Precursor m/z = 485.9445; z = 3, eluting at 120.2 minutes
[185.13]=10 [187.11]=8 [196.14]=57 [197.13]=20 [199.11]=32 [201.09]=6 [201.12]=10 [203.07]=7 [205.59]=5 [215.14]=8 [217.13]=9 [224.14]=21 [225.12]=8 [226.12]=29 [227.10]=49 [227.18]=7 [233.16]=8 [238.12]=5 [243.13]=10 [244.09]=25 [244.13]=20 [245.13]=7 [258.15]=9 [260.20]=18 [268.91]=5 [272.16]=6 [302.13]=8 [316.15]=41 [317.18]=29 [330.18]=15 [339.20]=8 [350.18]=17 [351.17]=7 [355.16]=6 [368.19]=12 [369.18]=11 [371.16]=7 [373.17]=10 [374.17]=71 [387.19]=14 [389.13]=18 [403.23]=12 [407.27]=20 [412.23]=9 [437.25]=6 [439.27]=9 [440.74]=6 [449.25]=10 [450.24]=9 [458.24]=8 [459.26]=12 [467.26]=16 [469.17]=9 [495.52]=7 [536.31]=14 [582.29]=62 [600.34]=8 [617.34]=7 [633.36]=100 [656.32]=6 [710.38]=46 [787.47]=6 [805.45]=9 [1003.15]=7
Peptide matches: {"QIGS[Dehydrated]VDKIPEFIK": "fairly confident, 85%"}
Modified residues: dehydration on S4; Formula: C68H110N16O19; Monoisotopic mass: 1454.8133 Da; Matched intensity: 50%; Bond coverage: 8 of 12; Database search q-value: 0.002; From protein: Citrate synthase (gltA, Q8KBF3); Location: 285-297; Species: Chlorobaculum tepidum; Stretches of unproven order: Q1-S4, I12-K13
Peak annotations: 224.14 is b2-H2O | 225.12 is b2-NH3 | 226.12 is int(GS[Dehydrated]V) | 260.20 is y2 | 317.18 is y5++ | 339.20 is int(IGS[Dehydrated]V) | 350.18 is b4-H2O | 351.17 is b4-NH3 | 368.19 is b4 | 374.17 is int(PEF) | 403.23 is b8-H2O++ | 407.27 is y3 | 412.23 is b8++ | 439.27 is a5 | 449.25 is b5-H2O | 450.24 is b5-NH3 | 467.26 is b5 | 536.31 is y4 | 582.29 is b6 | 633.36 is y5 | 710.38 is b7 | 805.45 is b8-H2O

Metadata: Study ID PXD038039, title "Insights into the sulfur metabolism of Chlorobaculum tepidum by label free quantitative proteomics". Organism(s): Chlorobaculum tepidum TLS. Conditions of this sample: material: whole cell lysate; time: 40 hours post incubation. Proteins were proteolysed with trypsin. Frag. method: HCD.